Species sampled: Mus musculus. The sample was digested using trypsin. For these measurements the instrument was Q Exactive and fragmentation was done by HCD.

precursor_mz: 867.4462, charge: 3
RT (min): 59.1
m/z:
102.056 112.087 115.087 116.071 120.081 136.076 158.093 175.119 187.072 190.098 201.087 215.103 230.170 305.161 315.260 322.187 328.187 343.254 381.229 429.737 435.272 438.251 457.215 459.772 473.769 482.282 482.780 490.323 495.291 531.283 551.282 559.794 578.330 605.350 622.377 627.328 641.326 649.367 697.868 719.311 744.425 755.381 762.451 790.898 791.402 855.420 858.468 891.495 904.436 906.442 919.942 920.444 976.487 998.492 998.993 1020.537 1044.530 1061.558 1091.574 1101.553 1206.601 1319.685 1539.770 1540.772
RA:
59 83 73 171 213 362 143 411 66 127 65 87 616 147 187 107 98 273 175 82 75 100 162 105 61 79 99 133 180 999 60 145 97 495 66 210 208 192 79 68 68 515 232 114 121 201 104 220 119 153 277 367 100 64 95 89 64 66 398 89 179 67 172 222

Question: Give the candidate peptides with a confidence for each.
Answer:
- [TMT6plex]-IFDRNADGYIDAEELAE[Methyl]IFR, high, 90%

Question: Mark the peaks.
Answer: b7^2 531.283; intact tag 230.170; b11^2 755.381; b3 605.350; y1 175.119; y9 1091.574; y16^2 920.444; imm(Y) 136.076; b14^2 919.942; b1 343.254; y6 762.451; y13+i 1540.772; y7 891.495; imm(F) 120.081; b9^2 641.326; b13^2 855.420; y5 649.367; a1 315.260; y10 1206.601; b4^2 381.229; y13 1539.770; int(DRNA) 457.215; y2-17 305.161; b8^2 559.794; y1-17 158.093; b2 490.323; b12^2+i 791.402; b12^2 790.898; y2 322.187; b5-17 858.468; b5^2 438.251; b15^2 976.487; int(LAE[Methyl]) 328.187; y4 578.330; y17^2+i 998.993; y8 1020.537; b8-17 1101.553; int(AE[Methyl]) 215.103; imm(R-17) 112.087; b5-17^2 429.737; b10^2 697.868; y3 435.272; b4-17 744.425; y11 1319.685; b7 1061.558; int(AD) 187.072; int(AE) 201.087; y17^2 998.492; b7-17 1044.530; b6^2 473.769; b8-17^2 551.282; imm(E) 102.056

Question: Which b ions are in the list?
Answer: b1, b2, b3, b4, b5, b6, b7, b8, b9, b10, b11, b12, b13, b14 and b15.